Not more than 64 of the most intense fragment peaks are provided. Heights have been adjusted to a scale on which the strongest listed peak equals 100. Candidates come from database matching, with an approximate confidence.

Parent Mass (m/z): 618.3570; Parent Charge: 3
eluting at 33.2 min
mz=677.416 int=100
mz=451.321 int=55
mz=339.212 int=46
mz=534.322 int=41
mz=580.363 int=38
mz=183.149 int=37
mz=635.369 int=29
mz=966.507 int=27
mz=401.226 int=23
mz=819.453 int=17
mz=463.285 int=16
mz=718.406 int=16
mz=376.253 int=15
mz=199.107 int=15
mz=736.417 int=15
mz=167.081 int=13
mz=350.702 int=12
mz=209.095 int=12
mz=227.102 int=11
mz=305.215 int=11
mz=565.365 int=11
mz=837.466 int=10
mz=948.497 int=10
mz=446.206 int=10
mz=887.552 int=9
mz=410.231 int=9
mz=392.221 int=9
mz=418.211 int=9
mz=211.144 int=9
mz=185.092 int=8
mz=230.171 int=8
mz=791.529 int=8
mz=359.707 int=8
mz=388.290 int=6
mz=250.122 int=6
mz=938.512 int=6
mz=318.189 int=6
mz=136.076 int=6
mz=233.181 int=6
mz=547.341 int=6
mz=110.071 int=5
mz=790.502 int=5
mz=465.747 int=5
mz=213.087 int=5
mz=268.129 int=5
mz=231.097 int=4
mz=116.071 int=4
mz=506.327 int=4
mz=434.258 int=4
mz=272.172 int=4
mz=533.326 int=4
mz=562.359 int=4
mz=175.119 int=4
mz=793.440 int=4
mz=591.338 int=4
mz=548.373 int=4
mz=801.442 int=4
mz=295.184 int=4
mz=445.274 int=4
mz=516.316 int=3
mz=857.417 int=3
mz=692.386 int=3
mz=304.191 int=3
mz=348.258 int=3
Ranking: {"[TMTpro]-ASATTTEPLPEK[TMTpro]": "confident"}
Chemical formula: C69[13C]14H139N15[15N]4O27 | Monoisotopic mass: 1852.0439 Da | Intensity explained: 70% | Bonds covered: 11 of 11 | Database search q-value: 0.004 | Protein: Tumor protein D52 (TPD52, P55327) | Specificity: one end was not made by the enzyme | Residues the ladder does not order: none
What each peak is: 183.15 internal PL-CO, 199.11 internal EP-CO, 211.14 internal PL, 213.09 internal TE-H2O, 227.10 internal EP, 231.10 internal TE, 305.22 intact tag, 339.21 y3++, 348.26 a1, 376.25 b1, 445.27 b2-H2O, 451.32 y1, 463.29 b2, 506.33 a3, 516.32 b3-H2O, 534.32 b3, 580.36 y2, 635.37 b4, 677.42 y3, 718.41 b5-H2O, 736.42 b5, 790.50 y4, 819.45 b6-H2O, 837.47 b6, 887.55 y5, 938.51 a7, 948.50 b7-H2O, 966.51 b7

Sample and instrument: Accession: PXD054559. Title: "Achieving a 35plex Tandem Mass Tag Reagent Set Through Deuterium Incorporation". Source species: Homo sapiens. Experimental condition: material: cells. Digestion was done with trypsin. Fragmentation was carried out by HCD.